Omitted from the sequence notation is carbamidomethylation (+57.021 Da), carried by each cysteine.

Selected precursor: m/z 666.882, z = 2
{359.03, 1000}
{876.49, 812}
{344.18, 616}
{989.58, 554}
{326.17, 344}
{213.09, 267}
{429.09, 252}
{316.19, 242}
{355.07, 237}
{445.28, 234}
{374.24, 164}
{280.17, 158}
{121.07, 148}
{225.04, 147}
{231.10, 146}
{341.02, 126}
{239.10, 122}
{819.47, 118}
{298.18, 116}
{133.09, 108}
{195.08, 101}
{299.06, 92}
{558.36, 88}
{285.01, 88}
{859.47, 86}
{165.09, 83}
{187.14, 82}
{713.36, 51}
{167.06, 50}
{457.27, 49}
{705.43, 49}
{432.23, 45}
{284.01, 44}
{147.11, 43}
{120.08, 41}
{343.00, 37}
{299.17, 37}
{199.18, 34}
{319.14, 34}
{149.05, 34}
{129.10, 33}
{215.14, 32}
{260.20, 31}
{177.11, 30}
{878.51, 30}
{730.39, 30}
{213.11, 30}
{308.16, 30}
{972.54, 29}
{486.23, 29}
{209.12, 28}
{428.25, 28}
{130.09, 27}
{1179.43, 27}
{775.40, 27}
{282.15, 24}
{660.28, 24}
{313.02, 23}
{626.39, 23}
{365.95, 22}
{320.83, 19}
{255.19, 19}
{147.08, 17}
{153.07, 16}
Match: [+42.0106]-STIIGNFIANLK
Match confidence: 99%
Mods: acetylation on the N-terminus; Elemental formula: C61H101N15O18; Theoretical neutral mass: 1331.7449 Da; Explained intensity: 55%; Cleavages seen: 10 of 11; Protein: Probable arginine--tRNA ligase, mitochondrial (RARS2, Q5T160); Protein's organism: Homo sapiens
Assigned peaks: 120.08 (imm F); 129.10 (y1-H2O); 130.09 (y1-NH3); 147.11 (y1); 187.14 (int. TI-CO); 213.09 (b2-H2O); 215.14 (int. TI); 231.10 (b2); 260.20 (y2); 299.17 (int. IAN); 316.19 (a3); 319.14 (int. GNF); 326.17 (b3-H2O); 344.18 (b3); 374.24 (y3); 428.25 (y4-NH3); 432.23 (int. IGNF); 445.28 (y4); 457.27 (b4); 558.36 (y5); 705.43 (y6); 775.40 (b7); 819.47 (y7); 859.47 (y8-NH3); 876.49 (y8); 989.58 (y9)

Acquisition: This sample is of Homo sapiens origin. Proteins were proteolysed with trypsin. Frag. method: HCD.